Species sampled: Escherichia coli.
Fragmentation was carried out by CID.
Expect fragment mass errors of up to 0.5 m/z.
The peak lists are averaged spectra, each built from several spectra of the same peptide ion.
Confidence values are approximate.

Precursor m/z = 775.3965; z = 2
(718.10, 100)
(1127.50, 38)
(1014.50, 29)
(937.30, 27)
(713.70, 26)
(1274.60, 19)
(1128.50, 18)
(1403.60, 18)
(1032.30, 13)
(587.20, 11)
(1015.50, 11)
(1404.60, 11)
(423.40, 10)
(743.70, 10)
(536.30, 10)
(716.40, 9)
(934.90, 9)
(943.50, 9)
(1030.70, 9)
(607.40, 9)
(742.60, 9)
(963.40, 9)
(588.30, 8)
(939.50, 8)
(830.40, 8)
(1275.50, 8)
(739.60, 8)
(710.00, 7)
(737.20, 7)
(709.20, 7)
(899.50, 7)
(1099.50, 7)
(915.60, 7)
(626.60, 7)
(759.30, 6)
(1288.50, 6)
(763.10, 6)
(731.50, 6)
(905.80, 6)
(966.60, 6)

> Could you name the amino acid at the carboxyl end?
Lysine, i.e. K.

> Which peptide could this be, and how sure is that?
1) DRSVEENLALFEK | 0.99

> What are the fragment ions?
{"y3": 423.40, "y4": 536.30, "y5": 607.40, "y8": 963.40, "y12²⁺": 718.10, "b5": 587.20, "b6": 716.40, "b7": 830.40, "b8": 943.50, "b9": 1014.50, "b10": 1127.50, "b11": 1274.60, "b12": 1403.60, "a8": 915.60, "a10": 1099.50, "b9+i": 1015.50, "b10+i": 1128.50, "b11+i": 1275.50, "b12+i": 1404.60}

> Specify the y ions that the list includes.
y3, y4, y5, y8 and y12.

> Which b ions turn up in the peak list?
b5, b6, b7, b8, b9, b10, b11 and b12.